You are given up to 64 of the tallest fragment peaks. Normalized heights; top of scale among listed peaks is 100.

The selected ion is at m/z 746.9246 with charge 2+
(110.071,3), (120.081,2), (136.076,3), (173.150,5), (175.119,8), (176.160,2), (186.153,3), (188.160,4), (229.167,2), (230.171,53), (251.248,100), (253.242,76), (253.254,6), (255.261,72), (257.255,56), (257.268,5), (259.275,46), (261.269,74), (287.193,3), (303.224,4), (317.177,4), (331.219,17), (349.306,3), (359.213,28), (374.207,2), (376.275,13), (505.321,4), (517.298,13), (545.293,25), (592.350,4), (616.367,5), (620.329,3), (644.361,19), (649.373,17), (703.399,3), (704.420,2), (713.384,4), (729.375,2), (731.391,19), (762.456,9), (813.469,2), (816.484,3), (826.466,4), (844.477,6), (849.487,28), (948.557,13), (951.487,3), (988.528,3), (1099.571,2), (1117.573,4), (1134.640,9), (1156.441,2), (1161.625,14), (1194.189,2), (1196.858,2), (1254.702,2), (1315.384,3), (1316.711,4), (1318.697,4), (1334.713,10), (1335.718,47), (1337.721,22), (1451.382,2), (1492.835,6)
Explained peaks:
* 230.17 = whole tag
* 331.22 = a1
* 359.21 = b1
* 376.28 = y1
* 505.32 = y2
* 517.30 = a2
* 545.29 = b2
* 592.35 = y3
* 616.37 = a3
* 644.36 = b3
* 649.37 = y4
* 703.40 = a4
* 713.38 = b4-H2O
* 731.39 = b4
* 762.46 = y5
* 816.48 = a5
* 826.47 = b5-H2O
* 844.48 = b5
* 849.49 = y6
* 948.56 = y7
* 988.53 = b7
* 1099.57 = b8-H2O
* 1117.57 = b8
* 1134.64 = y8
* 1492.84 = prec
Match: (+229.16)-EWVSLGSEK(+229.16) (firm)
Modifications: a TMT 6/10/11-plex tag on the N-terminus and a TMT 6/10/11-plex tag on K9
Precursor error: +0.5 ppm
Backbone bonds with an ion: 8 of 8
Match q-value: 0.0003
From protein: WD repeat-containing protein 63 (MGAL_10B057139, A0A8B6FPZ4)
Protein positions: 235-243
Organism: Mytilus galloprovincialis
Neutral mass: 1491.835 Da
Order not shown by the fragments: none

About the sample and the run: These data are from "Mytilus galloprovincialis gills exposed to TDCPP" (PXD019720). Organism of origin: Mytilus galloprovincialis. Digested with trypsin. Note that the instrument was LTQ Orbitrap Elite.